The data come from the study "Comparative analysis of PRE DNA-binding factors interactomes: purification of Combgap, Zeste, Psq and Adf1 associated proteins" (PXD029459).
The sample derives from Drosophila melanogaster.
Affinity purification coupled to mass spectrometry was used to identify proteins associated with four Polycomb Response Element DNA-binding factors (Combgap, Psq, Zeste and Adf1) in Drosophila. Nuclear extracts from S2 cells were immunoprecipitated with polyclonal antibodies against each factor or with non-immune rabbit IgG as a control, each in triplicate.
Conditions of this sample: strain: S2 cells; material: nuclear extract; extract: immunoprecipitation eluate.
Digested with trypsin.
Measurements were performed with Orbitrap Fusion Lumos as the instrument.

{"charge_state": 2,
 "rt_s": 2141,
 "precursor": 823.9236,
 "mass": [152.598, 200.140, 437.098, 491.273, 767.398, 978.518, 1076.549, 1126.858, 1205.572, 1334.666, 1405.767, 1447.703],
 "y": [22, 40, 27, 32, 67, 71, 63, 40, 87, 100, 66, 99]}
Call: AKLEETQNELSAWK (tentative)
Precursor neutral mass: 1645.833 Da
Fragment matches: {"b2": 200.140, "y9": 1076.549, "y10": 1205.572, "y12": 1447.703}